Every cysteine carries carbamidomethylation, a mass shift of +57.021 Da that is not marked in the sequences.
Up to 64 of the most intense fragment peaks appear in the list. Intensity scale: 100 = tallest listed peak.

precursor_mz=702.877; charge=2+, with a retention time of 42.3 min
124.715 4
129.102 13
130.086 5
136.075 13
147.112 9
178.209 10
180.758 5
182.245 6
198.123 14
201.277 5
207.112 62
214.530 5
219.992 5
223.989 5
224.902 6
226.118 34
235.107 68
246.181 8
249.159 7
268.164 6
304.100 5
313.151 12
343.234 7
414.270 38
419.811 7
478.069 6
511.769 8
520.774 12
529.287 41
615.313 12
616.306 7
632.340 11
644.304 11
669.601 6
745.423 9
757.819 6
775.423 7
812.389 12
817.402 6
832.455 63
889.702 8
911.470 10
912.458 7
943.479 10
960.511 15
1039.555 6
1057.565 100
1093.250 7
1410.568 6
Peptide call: AYIPQSLW[+31.9898]PAVK, fairly confident, 90%
Modifications: dioxidation on W8 | Protein: L-glutamate gamma-semialdehyde dehydrogenase (Fjoh_1753, A5FJ30) | Residues: 333-344 | Neutral mass: 1403.739 Da
Peaks accounted for:
129.102,y1-H2O
130.086,y1-NH3
136.075,immonium Y
147.112,y1
198.123,int PQ-CO
207.112,a2
226.118,int PQ
235.107,b2
246.181,y2
268.164,int PAV
313.151,int PQS
414.270,y4
520.774,y9-NH3²⁺
529.287,y9²⁺
615.313,y5-NH3
632.340,y5
644.304,int PQSLW[+31.9898]
745.423,y6
832.455,y7
943.479,y8-NH3
960.511,y8
1039.555,y9-H2O
1057.565,y9

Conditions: Biological source: Flavobacterium johnsoniae UW101. Sample conditions: strain: UW101; extract: SDS-PAGE gel bands, trypsin digest. enzyme=trypsin. The experiment used Orbitrap Fusion Lumos as its mass spectrometer.